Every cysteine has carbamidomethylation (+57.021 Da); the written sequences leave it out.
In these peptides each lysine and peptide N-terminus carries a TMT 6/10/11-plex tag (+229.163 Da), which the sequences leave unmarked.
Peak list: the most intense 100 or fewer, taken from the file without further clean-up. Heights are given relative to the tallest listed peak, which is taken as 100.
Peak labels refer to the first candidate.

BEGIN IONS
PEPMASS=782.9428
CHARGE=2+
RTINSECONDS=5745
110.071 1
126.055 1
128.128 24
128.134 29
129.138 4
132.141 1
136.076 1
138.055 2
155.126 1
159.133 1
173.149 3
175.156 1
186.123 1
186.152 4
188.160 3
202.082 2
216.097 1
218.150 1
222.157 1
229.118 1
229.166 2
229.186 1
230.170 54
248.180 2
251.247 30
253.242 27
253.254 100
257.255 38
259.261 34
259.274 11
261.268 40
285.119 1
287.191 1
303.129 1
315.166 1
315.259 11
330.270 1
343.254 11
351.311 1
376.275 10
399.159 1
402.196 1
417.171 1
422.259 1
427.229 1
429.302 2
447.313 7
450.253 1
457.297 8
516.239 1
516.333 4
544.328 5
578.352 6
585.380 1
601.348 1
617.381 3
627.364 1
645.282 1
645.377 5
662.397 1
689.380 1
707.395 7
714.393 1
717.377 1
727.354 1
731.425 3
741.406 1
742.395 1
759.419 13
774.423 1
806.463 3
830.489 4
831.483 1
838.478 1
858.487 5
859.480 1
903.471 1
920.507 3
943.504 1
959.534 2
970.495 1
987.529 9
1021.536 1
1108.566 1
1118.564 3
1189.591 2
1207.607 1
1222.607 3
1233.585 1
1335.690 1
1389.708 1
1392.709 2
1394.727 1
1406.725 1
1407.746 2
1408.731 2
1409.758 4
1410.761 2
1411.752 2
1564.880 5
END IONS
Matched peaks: {"376.275": "y1 +K", "447.313": "y2 +A", "578.352": "y3 +M", "707.395": "y4 +E", "806.463": "y5 +V", "920.507": "y6 +N", "343.254": "b1 +L", "457.297": "b2 +N", "544.328": "b3 +S", "645.377": "b4 +T", "759.419": "b5 +N", "858.487": "b6 +V", "987.529": "b7 +E", "1118.564": "b8 +M", "689.380": "y4-18", "903.471": "y6-17", "627.364": "b4-18", "741.406": "b5-18", "742.395": "b5-17", "970.495": "b7-17", "315.259": "a1", "429.302": "a2", "516.333": "a3", "617.381": "a4", "731.425": "a5", "830.489": "a6", "959.534": "a7", "774.423": "prec-17(2+)", "1564.880": "prec", "285.119": "int NST-18", "303.129": "int NST", "315.166": "int TNV", "402.196": "int STNV", "417.171": "int NSTN", "230.170": "whole tag", "128.128": "reporter", "128.134": "reporter", "129.138": "reporter"}
Assignment: LNSTNVEMAK - firm, 99%
Modifications: only the fixed ones; Elemental formula: C61[13C]8H119N15[15N]2O21S; Calculated monoisotopic mass: 1563.8696 Da; Error: +0.9 ppm; Precursor neutral mass: 1563.871 Da

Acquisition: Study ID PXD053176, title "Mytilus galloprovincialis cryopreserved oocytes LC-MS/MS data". The origin of the sample is Mytilus galloprovincialis. enzyme=trypsin. MS instrument: LTQ Orbitrap Elite.